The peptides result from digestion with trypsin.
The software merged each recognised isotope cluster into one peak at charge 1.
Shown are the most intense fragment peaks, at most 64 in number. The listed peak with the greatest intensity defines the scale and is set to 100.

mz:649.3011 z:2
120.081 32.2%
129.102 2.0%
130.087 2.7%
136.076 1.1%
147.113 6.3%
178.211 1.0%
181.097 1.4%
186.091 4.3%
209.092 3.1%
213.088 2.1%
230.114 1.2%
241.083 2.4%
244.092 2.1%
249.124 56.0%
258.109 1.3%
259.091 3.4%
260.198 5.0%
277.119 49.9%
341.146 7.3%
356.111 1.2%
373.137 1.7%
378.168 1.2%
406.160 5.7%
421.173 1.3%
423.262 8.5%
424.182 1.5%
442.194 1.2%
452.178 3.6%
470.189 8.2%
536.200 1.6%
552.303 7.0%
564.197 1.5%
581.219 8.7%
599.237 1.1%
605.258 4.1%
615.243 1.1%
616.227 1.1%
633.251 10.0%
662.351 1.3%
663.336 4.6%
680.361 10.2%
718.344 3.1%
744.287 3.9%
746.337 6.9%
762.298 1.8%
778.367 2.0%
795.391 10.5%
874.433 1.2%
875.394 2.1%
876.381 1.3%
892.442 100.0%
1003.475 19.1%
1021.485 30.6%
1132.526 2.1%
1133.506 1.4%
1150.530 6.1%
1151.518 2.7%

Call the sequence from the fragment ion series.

Precursor neutral mass is 1296.588 Da (m/z 649.3011, charge state 2+).

Beginning at water plus a proton (19.018), read the y ions from the C-terminus:
y1 147.113: +128.095 = K
y2 260.198: +113.085 = L/I
y3 423.262: +163.064 = Y
y4 552.303: +129.041 = E
y5 680.361: +128.058 = Q
y6 795.391: +115.030 = D
y7 892.442: +97.051 = P
y8 1021.485: +129.043 = E
y9 1150.530: +129.045 = E
Interval from the last y ion to the full peptide (MH+): 147.06 = F

b fragments, read from the N-terminus, starting with one proton (1.007):
b2 277.119: +276.112 = a gap (could be E + F, in either order)
b3 406.160: +129.041 = E

The peptide that matches is FEEPDQEYLK, with a calculated mass of 1296.587 Da. These steps cannot tell L from I.

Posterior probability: 0.99
Fragment matches: 147.113 = y1, 260.198 = y2, 423.262 = y3, 552.303 = y4, 680.361 = y5, 795.391 = y6, 892.442 = y7, 1021.485 = y8, 1150.530 = y9, 277.119 = b2, 406.160 = b3, 129.102 = y1-H2O, 130.087 = y1-NH3, 662.351 = y5-H2O, 663.336 = y5-NH3, 778.367 = y6-NH3, 874.433 = y7-H2O, 1003.475 = y8-H2O, 1132.526 = y9-H2O, 1133.506 = y9-NH3, 249.124 = a2, 378.168 = a3, 213.088 = int(PD), 230.114 = int(QE-CO), 241.083 = int(EE-H2O), 244.092 = int(DQ), 258.109 = int(QE), 259.091 = int(EE), 341.146 = int(PDQ), 373.137 = int(DQE), 421.173 = int(QEY), 470.189 = int(EPDQ), 536.200 = int(DQEY), 633.251 = int(PDQEY), 746.337 = int(PDQEYL), 120.081 = imm(F), 136.076 = imm(Y)